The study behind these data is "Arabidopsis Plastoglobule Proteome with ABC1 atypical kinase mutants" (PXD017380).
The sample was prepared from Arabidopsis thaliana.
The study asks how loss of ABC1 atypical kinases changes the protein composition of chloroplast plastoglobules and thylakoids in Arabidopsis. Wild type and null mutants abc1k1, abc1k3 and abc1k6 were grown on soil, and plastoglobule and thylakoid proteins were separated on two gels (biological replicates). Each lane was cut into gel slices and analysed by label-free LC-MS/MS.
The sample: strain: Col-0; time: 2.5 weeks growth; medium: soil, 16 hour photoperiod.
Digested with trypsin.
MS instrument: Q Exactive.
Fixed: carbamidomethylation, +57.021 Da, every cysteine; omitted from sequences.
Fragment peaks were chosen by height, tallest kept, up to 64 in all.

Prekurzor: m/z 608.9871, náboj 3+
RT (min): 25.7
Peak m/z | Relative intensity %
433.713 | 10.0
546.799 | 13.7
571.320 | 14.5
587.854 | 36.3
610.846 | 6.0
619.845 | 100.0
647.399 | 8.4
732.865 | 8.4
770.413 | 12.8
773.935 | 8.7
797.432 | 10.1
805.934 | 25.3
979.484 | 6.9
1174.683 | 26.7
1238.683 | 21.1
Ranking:
- DVAATEPPM(+15.99)HLHHLLK: probable, 90%
PTMs: oxidation on M9; Elemental formula: C81H129N23O23S; Monoisotopic mass: 1823.9352 Da; Cleavages seen: 5 of 15; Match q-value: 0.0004; Residues the ladder does not order: D1-V2, A4-E6, P8-L11, H12-K16
Ion assignments: 647.399 (y5), 571.320 (y9++), 1238.683 (y10), 619.845 (y10++), 770.413 (y13++), 805.934 (y14++), 1174.683 (y10-CH4SO)